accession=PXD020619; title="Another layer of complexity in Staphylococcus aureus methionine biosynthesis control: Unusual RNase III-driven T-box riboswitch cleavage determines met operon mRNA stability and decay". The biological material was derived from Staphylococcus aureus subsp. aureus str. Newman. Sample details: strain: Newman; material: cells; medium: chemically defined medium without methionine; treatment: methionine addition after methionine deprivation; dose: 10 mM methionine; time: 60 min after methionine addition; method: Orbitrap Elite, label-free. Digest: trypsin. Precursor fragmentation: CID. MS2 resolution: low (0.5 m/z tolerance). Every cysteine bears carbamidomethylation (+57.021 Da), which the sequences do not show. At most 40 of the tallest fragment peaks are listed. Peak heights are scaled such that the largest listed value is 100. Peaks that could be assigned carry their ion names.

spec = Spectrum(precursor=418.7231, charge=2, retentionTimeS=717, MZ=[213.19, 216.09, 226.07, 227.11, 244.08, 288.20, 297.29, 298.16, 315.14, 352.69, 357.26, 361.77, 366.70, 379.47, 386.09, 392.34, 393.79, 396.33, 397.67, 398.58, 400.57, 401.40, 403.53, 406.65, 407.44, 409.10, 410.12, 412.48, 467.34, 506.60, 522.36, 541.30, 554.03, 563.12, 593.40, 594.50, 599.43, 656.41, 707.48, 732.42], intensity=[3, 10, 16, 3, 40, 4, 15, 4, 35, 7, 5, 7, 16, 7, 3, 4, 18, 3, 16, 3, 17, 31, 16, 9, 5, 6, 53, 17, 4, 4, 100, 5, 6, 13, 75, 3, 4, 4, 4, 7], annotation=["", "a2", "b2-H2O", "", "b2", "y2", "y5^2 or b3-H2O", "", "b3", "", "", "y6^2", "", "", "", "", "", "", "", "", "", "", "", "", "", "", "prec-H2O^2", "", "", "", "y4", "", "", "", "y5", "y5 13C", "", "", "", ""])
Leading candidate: NEAPHLR
Confidence: 99%
Explained intensity: 60%; Source protein: Tyrosine--tRNA ligase (tyrS, A6QHR2); Residues: 287-293; Protein's organism: Staphylococcus aureus; Measured neutral mass: 835.432 Da; Stretches of unproven order: P4-H5, L6-R7